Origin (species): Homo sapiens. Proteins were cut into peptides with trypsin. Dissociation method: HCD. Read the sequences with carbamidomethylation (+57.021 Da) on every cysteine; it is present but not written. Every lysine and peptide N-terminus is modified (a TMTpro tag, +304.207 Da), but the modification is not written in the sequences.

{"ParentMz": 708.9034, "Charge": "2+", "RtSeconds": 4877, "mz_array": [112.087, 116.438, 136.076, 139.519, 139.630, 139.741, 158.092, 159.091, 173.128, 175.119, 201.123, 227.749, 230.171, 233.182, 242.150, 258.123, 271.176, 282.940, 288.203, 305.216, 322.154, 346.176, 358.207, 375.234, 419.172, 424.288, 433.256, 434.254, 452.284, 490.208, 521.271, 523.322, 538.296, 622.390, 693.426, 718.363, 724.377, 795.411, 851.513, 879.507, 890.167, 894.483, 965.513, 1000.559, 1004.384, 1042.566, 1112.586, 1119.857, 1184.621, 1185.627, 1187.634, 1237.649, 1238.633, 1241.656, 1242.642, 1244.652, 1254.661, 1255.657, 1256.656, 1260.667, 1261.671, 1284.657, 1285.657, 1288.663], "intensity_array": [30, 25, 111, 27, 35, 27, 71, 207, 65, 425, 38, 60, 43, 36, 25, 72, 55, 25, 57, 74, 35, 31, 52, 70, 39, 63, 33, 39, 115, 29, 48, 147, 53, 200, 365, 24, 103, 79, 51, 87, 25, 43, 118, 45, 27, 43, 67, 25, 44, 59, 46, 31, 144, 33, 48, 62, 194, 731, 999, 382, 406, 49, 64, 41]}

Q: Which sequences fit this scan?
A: FAVAWYSLR, 99%

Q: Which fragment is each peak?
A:
mz,ion
175.119,y1
288.203,y2
375.234,y3
538.296,y4
724.377,y5
795.411,y6
894.483,y7
965.513,y8
452.284,b1
523.322,b2
622.390,b3
693.426,b4
879.507,b5
1042.566,b6
158.092,y1-NH3
271.176,y2-NH3
358.207,y3-NH3
521.271,y4-NH3
424.288,a1
851.513,a5
242.150,int AVA
112.087,imm. R-NH3
136.076,imm. Y
159.091,imm. W
305.216,cleaved tag

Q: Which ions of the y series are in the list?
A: y1, y2, y3, y4, y5, y6, y7 and y8.

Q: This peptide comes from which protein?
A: Immunoglobulin superfamily member 3 (IGSF3, O75054), residues 986 to 994.